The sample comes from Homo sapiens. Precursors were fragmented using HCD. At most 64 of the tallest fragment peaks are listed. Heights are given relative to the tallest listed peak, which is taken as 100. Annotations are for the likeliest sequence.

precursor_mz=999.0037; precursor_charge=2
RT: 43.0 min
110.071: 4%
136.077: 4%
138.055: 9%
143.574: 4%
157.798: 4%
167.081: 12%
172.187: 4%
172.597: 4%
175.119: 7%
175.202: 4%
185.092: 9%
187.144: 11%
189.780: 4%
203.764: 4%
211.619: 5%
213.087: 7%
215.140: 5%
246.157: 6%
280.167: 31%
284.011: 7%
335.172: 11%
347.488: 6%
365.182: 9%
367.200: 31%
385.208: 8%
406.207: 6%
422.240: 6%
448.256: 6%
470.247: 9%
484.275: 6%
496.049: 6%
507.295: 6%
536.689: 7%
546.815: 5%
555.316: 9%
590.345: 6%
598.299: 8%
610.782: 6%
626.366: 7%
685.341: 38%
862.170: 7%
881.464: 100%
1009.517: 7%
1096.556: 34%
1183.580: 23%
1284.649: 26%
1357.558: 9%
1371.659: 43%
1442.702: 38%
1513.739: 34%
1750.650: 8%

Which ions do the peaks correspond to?
110.071	immonium H
167.081	b2-H2O
175.119	y1
185.092	b2
246.157	y2
280.167	b3-H2O
367.200	b4-H2O
385.208	b4
470.247	y4
484.275	b5
555.316	b6
598.299	y5
685.341	y6
881.464	y8
1009.517	y9
1096.556	y10
1183.580	y11
1284.649	y12
1371.659	y13
1442.702	y14
1513.739	y15

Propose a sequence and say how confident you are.
- PSLSVAASTSSQPVSQSHAR (firm)

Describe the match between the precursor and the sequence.
Error -2.3 ppm vs. calculated m/z 999.0060.

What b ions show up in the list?
b2, b4, b5 and b6.

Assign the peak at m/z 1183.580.
The ion y11 accounts for m/z 1183.580: the last 11 residues (SSQPVSQSHAR), charge 1+.

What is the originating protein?
Arf-GAP domain and FG repeat-containing protein 2 (AGFG2, O95081), residues 184 to 203.